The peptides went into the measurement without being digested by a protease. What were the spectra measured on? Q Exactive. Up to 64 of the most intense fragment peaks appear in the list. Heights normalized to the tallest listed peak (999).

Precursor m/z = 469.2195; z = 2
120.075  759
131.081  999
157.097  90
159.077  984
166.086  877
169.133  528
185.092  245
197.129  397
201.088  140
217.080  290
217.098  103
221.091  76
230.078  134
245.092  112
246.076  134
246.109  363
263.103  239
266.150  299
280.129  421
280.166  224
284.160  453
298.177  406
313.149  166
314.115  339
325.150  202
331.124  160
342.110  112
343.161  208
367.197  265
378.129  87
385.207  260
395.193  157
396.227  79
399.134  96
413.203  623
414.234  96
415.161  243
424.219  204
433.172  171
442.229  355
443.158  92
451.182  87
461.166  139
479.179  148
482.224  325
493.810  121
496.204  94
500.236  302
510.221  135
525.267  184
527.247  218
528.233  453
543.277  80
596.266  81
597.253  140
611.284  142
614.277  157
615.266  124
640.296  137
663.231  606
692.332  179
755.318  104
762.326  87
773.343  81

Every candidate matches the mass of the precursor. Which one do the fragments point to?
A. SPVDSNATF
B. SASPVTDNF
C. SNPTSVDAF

B, that is, SASPVTDNF.

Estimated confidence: 99%
Peak assignments: 131.081 -> a2; 159.077 -> b2; 166.086 -> y1; 246.109 -> b3; 263.103 -> y2-NH3; 266.150 -> int(SPV-H2O); 280.129 -> y2; 280.166 -> int(PVT-H2O); 284.160 -> int(SPV); 298.177 -> int(PVT); 325.150 -> b4-H2O; 331.124 -> int(TDN); 343.161 -> b4; 378.129 -> y3-NH3; 385.207 -> int(SPVT); 413.203 -> int(PVTD); 414.234 -> a5; 424.219 -> b5-H2O; 442.229 -> b5; 479.179 -> y4-NH3; 496.204 -> y4; 525.267 -> b6-H2O; 527.247 -> int(PVTDN); 543.277 -> b6; 640.296 -> b7-H2O; 692.332 -> y6; 755.318 -> b8-NH3; 762.326 -> y7-NH3